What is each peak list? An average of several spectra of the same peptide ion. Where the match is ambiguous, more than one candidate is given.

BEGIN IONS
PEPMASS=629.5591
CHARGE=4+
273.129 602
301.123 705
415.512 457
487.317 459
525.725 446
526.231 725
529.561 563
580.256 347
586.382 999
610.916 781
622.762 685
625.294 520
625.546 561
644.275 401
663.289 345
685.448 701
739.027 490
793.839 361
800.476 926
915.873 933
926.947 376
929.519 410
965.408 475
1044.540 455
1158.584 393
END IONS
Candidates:
1. HYPQHC[Carbamidomethyl]GLGHGLNDEDVVQIVK (99%)
Molecular formula: C109H167N33O34S
Theoretical neutral mass: 2514.2074 Da
Backbone bonds with an ion: 12 of 21
Assigned peaks: 487.317 is y4 | 586.382 is y5 | 685.448 is y6 | 800.476 is y7 | 929.519 is y8 | 1044.540 is y9 | 1158.584 is y10 | 926.947 is y17 2+ | 739.027 is y20 3+ | 301.123 is b2 | 526.231 is b4 | 663.289 is b5 | 525.725 is b9 2+ | 622.762 is b11 2+ | 415.512 is b11 3+ | 793.839 is b14 2+ | 529.561 is b14 3+ | 915.873 is b16 2+ | 610.916 is b16 3+ | 965.408 is b17 2+ | 273.129 is a2 | 625.294 is p-NH3 4+ | 625.546 is p-NH3 4+ isotope

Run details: Origin (species): Zea mays. Which fragmentation method? CID.